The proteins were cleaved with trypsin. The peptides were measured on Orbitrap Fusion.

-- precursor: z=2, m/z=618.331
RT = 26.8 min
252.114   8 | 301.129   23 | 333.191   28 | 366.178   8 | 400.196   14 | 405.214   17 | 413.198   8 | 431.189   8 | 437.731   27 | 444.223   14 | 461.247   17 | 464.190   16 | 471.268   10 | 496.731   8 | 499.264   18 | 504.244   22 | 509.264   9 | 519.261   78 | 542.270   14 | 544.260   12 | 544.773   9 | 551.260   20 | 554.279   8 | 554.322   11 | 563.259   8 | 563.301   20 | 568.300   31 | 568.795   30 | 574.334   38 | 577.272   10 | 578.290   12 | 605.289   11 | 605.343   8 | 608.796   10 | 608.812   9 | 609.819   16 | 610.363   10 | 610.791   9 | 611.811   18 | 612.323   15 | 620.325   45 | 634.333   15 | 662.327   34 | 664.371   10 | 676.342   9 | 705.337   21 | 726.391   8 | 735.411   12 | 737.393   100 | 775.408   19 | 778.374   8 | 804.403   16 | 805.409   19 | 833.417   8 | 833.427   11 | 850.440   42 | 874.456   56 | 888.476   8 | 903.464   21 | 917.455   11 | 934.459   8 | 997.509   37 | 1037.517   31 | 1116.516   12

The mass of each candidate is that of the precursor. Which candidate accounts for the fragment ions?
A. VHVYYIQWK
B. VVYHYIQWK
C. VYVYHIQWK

Answer: B

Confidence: 99%
What each peak is: y2 at 333.191, y3 at 461.247, y4 at 574.334, y5 at 737.393, y6 at 874.456, y6^2 at 437.731, y7 at 1037.517, y7^2 at 519.261, y8^2 at 568.795, b4 at 499.264, b5 at 662.327, b6 at 775.408, b7 at 903.464, y3-NH3 at 444.223, a4 at 471.268, a5 at 634.333, prec-NH3^2 at 609.819, internal YH at 301.129, internal VYH at 400.196, internal YIQ at 405.214, internal YHY at 464.190, internal HYIQ at 542.270, internal VYHY at 563.259, internal YHYI at 577.272